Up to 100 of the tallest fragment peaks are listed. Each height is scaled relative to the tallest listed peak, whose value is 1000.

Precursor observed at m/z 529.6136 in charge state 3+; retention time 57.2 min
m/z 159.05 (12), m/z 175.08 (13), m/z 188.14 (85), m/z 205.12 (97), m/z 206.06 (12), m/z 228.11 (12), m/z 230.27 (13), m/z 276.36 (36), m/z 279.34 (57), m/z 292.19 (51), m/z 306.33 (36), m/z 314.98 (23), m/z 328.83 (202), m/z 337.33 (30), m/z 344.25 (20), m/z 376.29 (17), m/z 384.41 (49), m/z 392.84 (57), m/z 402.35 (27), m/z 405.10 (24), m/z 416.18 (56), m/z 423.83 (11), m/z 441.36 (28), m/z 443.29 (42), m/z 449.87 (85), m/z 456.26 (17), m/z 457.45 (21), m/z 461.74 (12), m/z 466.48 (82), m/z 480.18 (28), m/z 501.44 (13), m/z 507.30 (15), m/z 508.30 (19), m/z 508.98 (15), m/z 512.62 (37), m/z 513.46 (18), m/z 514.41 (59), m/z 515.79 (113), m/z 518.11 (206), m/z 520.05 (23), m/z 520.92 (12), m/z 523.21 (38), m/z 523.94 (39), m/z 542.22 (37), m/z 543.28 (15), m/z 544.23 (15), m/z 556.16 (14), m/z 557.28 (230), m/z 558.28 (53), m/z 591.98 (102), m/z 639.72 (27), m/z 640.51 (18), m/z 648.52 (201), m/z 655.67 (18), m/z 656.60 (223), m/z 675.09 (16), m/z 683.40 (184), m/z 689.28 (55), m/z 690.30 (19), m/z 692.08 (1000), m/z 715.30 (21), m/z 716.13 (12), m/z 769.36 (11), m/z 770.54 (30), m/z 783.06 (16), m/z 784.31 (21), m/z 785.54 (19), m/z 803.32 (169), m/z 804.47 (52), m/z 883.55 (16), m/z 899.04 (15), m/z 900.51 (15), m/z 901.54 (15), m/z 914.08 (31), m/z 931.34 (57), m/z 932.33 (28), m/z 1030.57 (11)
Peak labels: 205.12: y1 +W; 292.19: y2 +S; 405.10: y3 +I; 542.22: y4 +H; 689.28: y5 +F; 803.32: y6 +N; 402.35: y6²⁺; 931.34: y7 +Q; 466.48: y7²⁺; 515.79: y8²⁺ +V; 344.25: b1 +(tmt)-N; 443.29: b2 +V; 557.28: b3 +N; 328.83: b4²⁺ +V; 784.31: b5 +Q; 392.84: b5²⁺; 449.87: b6²⁺ +N; 591.98: b8²⁺ +FH; 648.52: b9²⁺ +I; 692.08: b10²⁺ +S; 514.41: b7-H2O²⁺; 543.28: y4 iso1; 558.28: b3 iso1; 690.30: y5 iso1; 804.47: y6 iso1; 932.33: y7 iso1
Possible sequences:
* (tmt)-NVNVQNFHISW (99%)
Precursor error: -0.9 ppm
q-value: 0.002
Protein match: Alpha-actinin-4 (ACTN4, O43707)
Residues: 182-192
Protein's organism: Homo sapiens
Precursor neutral mass: 1585.819 Da
Peptide ends: one end was not made by the enzyme
Residues whose order the peaks leave open: none

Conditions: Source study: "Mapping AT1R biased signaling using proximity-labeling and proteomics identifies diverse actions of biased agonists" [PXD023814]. Species: Homo sapiens. Sample conditions: material: cells (streptavidin-enriched proximity-labeled proteins); genotype: doxycycline-inducible AT1R-APEX overexpression; extract: biotin-streptavidin enrichment; method: TMT multiplexed labeling, Orbitrap. Digestion: trypsin. Fragmentation mode: CID. Expect fragment mass errors of up to 0.5 m/z.